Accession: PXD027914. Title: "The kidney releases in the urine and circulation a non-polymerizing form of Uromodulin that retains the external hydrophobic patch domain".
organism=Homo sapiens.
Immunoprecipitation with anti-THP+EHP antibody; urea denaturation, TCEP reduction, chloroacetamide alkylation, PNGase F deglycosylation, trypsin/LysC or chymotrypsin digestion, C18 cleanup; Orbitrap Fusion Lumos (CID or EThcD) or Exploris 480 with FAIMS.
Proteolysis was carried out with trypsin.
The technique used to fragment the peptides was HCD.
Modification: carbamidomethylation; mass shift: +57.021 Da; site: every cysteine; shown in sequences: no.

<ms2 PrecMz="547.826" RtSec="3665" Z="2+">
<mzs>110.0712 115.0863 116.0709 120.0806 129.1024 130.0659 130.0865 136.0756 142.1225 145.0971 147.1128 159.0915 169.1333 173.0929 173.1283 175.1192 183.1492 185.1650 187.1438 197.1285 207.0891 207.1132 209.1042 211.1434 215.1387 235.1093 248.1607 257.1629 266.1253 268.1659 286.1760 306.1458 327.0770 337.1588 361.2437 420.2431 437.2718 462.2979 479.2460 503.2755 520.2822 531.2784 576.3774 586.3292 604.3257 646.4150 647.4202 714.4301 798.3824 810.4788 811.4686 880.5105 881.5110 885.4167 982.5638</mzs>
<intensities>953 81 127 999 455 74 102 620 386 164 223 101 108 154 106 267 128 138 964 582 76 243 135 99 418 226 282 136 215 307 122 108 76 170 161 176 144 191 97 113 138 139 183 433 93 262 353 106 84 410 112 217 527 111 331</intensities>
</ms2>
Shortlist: {"ITAYALTLTK": "99%"}
Formula: C51H87N11O15; Bond coverage: 8 of 9; Measured neutral mass: 1093.637 Da; Termini: one end was not made by the enzyme
Marked peaks: 147.1128 [y1], 248.1607 [y2], 361.2437 [y3], 462.2979 [y4], 646.4150 [y6], 880.5105 [y8], 215.1387 [b2], 286.1760 [b3], 520.2822 [b5], 129.1024 [y1-H2O], 130.0865 [y1-NH3], 197.1285 [b2-H2O], 268.1659 [b3-H2O], 187.1438 [a2], 306.1458 [int(AYA)], 136.0756 [immonium Y]